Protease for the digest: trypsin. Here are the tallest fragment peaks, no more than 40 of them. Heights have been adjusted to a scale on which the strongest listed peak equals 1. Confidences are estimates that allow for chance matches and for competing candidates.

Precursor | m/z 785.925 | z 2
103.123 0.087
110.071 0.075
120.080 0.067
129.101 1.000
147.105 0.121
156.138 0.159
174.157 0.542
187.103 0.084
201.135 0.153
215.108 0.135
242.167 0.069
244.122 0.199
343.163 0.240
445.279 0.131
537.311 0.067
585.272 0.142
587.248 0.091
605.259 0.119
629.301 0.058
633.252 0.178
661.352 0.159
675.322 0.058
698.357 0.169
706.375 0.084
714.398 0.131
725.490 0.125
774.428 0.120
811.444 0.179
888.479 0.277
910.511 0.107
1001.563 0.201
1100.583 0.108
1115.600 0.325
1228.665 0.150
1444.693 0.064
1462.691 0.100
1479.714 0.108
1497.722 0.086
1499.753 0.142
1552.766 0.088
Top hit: VDQLNLNLTDGQIK
Match confidence: very high
Modified residues: none
Molecular formula: C67H115N19O24
Share of listed intensity explained: 42%
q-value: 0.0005
Precursor neutral mass: 1569.835 Da
Residues whose order the peaks leave open: V1-Q3, T9-D10, G11-K14
Fragment assignments: {"y4": 445.279, "y6": 661.352, "y7": 774.428, "y8": 888.479, "y9": 1001.563, "y10": 1115.600, "y11": 1228.665, "b3": 343.163, "b8": 910.511, "y1-H2O": 129.101}